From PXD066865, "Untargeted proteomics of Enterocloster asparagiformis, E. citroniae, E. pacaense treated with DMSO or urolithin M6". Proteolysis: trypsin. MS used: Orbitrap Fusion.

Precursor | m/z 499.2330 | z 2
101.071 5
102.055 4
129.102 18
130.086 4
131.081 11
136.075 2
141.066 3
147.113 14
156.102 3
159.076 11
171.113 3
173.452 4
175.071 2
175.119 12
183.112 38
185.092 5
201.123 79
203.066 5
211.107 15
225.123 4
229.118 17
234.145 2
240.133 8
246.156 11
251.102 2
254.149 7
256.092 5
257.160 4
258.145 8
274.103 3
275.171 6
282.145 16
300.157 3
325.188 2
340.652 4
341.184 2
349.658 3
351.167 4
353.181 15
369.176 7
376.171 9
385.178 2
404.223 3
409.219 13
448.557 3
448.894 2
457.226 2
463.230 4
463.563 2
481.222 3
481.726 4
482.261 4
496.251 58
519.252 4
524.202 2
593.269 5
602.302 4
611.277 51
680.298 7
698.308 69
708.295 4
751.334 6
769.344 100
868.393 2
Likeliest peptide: EVASDSYAR (prob. 0.99)
Modified residues: none
Elemental formula: C41H64N12O17
Order taken from the database: E1-V2
Annotated peaks: 769.34: y7, 201.12: a2, 698.31: y6, 496.25: y4, 611.28: y5, 229.12: b2, 282.15: b3-H2O, 211.11: b2-H2O, 409.22: y3, 175.12: y1, 246.16: y2, 159.08: int. AS, 131.08: int. AS-CO, 376.17: y7-H2O^2, 258.15: int. VAS, 240.13: int. VAS-H2O, 680.30: y6-H2O, 369.18: b4-H2O, 751.33: y7-H2O, 203.07: int. SD, 256.09: int. ASD-H2O, 593.27: y5-H2O, 340.65: y6-H2O^2, 102.06: a1, 349.66: y6^2, 171.11: int. VA, 300.16: b3, 274.10: int. ASD, 141.07: int. AS-H2O, 251.10: int. SY, 136.08: immonium Y, 385.18: y7^2, 175.07: int. SD-CO